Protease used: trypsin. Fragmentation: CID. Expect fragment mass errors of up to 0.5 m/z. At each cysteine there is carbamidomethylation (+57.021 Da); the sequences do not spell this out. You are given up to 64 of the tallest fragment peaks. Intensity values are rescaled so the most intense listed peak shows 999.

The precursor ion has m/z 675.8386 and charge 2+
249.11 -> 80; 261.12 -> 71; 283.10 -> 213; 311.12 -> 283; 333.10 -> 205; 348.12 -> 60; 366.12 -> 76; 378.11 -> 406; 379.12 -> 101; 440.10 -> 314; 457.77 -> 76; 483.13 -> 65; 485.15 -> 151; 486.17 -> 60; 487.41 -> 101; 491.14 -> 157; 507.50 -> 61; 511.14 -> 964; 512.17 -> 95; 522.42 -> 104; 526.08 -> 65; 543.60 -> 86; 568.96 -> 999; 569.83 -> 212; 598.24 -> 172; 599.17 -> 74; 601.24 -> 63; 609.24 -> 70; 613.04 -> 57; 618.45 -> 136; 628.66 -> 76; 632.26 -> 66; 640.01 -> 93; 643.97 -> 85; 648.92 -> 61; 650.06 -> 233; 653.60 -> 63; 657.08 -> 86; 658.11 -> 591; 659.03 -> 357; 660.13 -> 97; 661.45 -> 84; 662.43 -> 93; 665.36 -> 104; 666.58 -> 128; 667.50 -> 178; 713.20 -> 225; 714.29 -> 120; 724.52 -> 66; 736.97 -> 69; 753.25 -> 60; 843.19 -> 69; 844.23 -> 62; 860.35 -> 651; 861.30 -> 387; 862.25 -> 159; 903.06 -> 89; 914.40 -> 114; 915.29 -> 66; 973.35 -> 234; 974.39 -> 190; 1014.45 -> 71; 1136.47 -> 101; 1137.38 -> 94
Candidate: DVYIFDLSHNK 99%
Modifications: none
Formula: C62H91N15O19
Error: +0.8 ppm
Measured neutral mass: 1349.663 Da
Residues whose order the peaks leave open: S8-H9, N10-K11
Ions assigned: 261.12 y2, 348.12 y6-18(2+), 378.11 b3, 379.12 b3 isotope, 485.15 y4, 486.17 y4 isotope, 487.41 y8(2+), 491.14 b4, 568.96 y9(2+), 598.24 y5, 599.17 y5 isotope, 609.24 y10-18(2+), 618.45 y10(2+), 666.58 parent-18(2+), 713.20 y6, 714.29 y6 isotope, 753.25 b6, 860.35 y7, 861.30 y7 isotope, 973.35 y8, 1136.47 y9